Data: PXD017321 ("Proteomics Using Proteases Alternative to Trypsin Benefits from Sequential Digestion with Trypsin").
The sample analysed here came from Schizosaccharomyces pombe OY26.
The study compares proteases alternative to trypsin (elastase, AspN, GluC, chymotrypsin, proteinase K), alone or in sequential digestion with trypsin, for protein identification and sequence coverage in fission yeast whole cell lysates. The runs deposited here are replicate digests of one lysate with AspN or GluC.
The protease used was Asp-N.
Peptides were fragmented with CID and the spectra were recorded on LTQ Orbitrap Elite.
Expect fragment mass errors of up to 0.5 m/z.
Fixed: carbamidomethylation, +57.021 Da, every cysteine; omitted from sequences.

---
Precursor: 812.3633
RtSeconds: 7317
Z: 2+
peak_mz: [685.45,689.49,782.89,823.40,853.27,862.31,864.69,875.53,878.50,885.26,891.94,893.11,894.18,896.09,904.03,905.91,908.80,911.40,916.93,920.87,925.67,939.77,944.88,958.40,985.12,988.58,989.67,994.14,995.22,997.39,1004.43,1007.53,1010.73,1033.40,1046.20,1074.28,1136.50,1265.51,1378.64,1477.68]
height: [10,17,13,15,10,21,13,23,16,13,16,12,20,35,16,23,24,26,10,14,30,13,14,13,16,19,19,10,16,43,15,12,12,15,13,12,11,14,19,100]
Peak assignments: 875.53 [y7]; 878.50 [b7]; 1004.43 [y8]; 1007.53 [b8]; 1136.50 [b9]; 1265.51 [b10]; 1378.64 [b11]; 1477.68 [b12]
Candidate: DLIDYEEEEELVQ
ID confidence: almost certain, 99%
Elemental formula: C70H106N14O30
Calculated mass: 1622.7199 Da
Error: -4.9 ppm
Share of listed intensity explained: 27%
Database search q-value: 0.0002
Protein: ATP-dependent RNA helicase uap56 (uap56, O13792)
Stretches of unproven order: D1-Y5